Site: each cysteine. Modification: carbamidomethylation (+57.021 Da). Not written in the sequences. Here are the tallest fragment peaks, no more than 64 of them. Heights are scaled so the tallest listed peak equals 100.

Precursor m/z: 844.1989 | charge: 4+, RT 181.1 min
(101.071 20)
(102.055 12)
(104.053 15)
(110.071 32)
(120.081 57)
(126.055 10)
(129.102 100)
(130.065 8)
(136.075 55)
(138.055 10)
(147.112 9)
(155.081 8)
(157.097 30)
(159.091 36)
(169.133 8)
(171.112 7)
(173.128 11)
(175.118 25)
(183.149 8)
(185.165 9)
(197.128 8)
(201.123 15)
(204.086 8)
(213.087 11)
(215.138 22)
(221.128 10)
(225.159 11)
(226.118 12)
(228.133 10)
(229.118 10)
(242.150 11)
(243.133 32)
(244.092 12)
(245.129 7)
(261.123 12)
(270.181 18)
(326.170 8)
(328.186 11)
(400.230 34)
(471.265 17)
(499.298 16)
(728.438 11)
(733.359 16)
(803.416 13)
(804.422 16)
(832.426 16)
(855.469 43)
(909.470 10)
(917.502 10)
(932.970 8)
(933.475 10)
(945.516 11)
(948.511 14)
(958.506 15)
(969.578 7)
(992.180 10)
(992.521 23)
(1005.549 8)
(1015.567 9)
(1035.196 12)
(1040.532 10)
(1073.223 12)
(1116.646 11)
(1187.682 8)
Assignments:
ion	m/z
y1 +R	175.118
y3 +PQ	400.230
y4 +V	499.298
y6 +TK	728.438
y8 +LQ	969.578
y9 +F	1116.646
y10 +A	1187.682
y14++	855.469
y15++ +W	948.511
y23+++	909.470
y24+++ +F	958.506
y25+++ +T	992.180
y26+++ +E	1035.196
b2 +GV	157.097
b3 +L	270.181
b15++	832.426
a2	129.102
int(VP-CO)	169.133
int(VP)	197.128
int(LE-CO)	215.138
int(PQ)	226.118
int(LQ)	242.150
int(LE)	243.133
int(PY)	261.123
imm. Q	101.071
imm. E	102.055
imm. F	120.081
imm. Y	136.075
imm. W	159.091
y25+++ M+1	992.521
Peptide matches:
  GVLETFSGTETNKIWPYVYAFLQTKVPQR selected as M+1	probable
Modifications: none
Molecular formula: C158H238N38O44
Theoretical neutral mass: 3371.7554 Da
Intensity explained: 64%
Cleavages seen: 14 of 28
Protein: GTP:AMP phosphotransferase AK3, mitochondrial (AK3, Q9UIJ7)
Location: 191-219
Protein's organism: Homo sapiens
Observed mass: 3372.766 Da (M+1 peak)
Order taken from the database: G1-V2, S7-I14, P16-Y19, L22-Q23, T24-K25, P27-Q28

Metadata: Sample species: Homo sapiens. enzyme=trypsin. Ions fragmented via HCD.